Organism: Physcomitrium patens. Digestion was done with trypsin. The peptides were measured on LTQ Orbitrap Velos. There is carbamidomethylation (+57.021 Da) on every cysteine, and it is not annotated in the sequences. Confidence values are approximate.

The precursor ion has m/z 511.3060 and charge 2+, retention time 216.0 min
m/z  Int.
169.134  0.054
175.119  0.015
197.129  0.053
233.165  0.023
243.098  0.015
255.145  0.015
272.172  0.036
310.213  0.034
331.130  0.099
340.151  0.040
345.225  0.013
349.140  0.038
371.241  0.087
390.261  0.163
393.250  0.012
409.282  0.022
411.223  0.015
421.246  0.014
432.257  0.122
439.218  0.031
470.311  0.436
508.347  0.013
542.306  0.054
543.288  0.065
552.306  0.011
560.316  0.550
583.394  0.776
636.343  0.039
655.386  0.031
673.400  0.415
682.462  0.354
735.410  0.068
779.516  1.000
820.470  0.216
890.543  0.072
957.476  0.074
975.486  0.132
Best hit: (ac)-AEPVIVVPR
Confidence: confident
Modifications: acetylation on the N-terminus
Chemical formula: C47H80N12O13
Theoretical neutral mass: 1020.5968 Da
Mass error: +0.7 ppm
Explained intensity: 62%
Bonds covered: 7 of 8
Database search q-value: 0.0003
From protein: CASP-like protein 1U2 (PHYPADRAFT_58644, A9STS7)
Residues: 2-10
Measured neutral mass: 1020.597 Da
Ion assignments: 175.119: y1 | 272.172: y2 | 371.241: y3 | 470.311: y4 | 583.394: y5 | 682.462: y6 | 779.516: y7 | 390.261: y7^2 | 243.098: b2 | 340.151: b3 | 439.218: b4 | 552.306: b5 | 255.145: y2-NH3 | 890.543: y8-H2O | 411.223: a4 | 169.134: internal-PV-CO | 197.129: internal-PV | 310.213: internal-PVI | 409.282: internal-PVIV | 508.347: internal-PVIVV